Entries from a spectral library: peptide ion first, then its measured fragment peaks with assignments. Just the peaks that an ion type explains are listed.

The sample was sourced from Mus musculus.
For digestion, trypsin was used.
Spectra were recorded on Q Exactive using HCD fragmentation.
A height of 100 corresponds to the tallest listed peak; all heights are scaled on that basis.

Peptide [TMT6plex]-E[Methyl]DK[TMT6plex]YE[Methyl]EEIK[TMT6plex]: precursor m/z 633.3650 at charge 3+
230.170/100% <tag ion>
376.276/50% <y1>
488.256/42% <b2>
705.364/21% <b7^2+>
489.360/20% <y2>
136.076/18% <Y immonium>
640.842/13% <b6^2+>
705.917/13% <y7^2+>
618.403/12% <y3>
504.793/11% <b4^2+>
576.322/10% <b5^2+>
373.229/9% <b1>
747.446/9% <y4>
423.261/8% <b3^2+>
890.504/7% <y5>
345.234/7% <a1>
1054.573/5% <y6 isotope>
1053.567/4% <y6>
761.907/4% <b8^2+>
Assignment confidence: good, 90%

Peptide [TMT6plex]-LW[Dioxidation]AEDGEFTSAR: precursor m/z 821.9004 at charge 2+
230.170/100% <tag ion>
767.368/44% <y7>
175.119/37% <y1>
120.081/33% <F immonium>
876.430/23% <b5>
581.304/21% <y5>
343.254/21% <b1>
1062.495/19% <b7>
561.323/18% <b2>
315.259/16% <a1>
158.092/16% <y1-17>
1284.523/11% <y11-17 isotope>
761.403/9% <b4>
933.451/9% <b6>
1283.521/8% <y11-17>
632.360/8% <b3>
533.329/7% <a2>
229.129/6% <y2-17>
112.087/6% <R-17 immonium>
187.072/6% <internal-GE>
882.393/6% <y8>
604.366/5% <a3>
316.161/5% <y3-17>
231.113/5% <internal-FT-18>
333.188/5% <y3>
102.055/5% <E immonium>
434.236/5% <y4>
1034.502/4% <a7>
246.156/4% <y2>
733.409/4% <a4>
249.124/4% <internal-FT>
302.099/4% <internal-EDG>
159.076/4% <internal-SA>
417.209/3% <y4-17>
749.359/3% <y7-18>
1083.475/3% <y10 isotope>
1082.475/3% <y10>
Assignment confidence: good, 90%